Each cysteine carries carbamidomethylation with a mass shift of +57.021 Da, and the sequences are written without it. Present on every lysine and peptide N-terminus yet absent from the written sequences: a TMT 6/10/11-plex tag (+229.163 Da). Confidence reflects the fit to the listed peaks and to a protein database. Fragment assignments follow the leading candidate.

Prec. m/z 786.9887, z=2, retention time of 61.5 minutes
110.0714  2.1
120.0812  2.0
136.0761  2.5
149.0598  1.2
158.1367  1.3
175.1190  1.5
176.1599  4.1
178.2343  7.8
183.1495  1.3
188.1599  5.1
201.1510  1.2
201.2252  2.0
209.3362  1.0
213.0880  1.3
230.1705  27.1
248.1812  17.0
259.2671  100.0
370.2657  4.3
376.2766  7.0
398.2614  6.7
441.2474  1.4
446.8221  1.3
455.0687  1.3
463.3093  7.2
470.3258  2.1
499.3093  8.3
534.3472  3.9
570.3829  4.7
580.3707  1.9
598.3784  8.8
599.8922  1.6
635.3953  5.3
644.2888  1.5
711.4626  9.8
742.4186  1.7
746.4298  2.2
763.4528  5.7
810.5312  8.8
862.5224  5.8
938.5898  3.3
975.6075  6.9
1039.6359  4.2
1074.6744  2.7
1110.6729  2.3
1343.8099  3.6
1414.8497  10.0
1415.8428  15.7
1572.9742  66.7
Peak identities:
230.17,intact tag
370.27,a(2)
376.28,y(1)
398.26,b(2)
463.31,y(2)
499.31,b(3)
534.35,y(3)
570.38,a(4)
580.37,b(4)-H2O
598.38,b(4)
635.40,y(4)
711.46,b(5)
746.43,y(5)-NH3
763.45,y(5)
810.53,b(6)
862.52,y(6)
938.59,b(7)
975.61,y(7)
1039.64,b(8)
1074.67,y(8)
1110.67,b(9)
1572.97,p
Rank 1: PATVLVQTASK
Chance of being right: 0.99
Runners-up: -
Mods: only the fixed ones | Chemical formula: C65[13C]8H127N15[15N]2O20 | Theoretical neutral mass: 1571.9652 Da | Bonds covered: 9 of 10 | Protein match: Phosphocarrier protein HPr (ptsH, P08877) | Precursor neutral mass: 1571.963 Da | Residues whose order the peaks leave open: P1-A2

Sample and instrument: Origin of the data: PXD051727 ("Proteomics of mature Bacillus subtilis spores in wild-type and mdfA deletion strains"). The sample under study is from Bacillus subtilis PY79. Recorded for this sample: strain: PY79; material: mature spores; extract: high pH reversed-phase peptide fraction; fraction: 7. The proteins had been digested by trypsin. Measured on Orbitrap Fusion.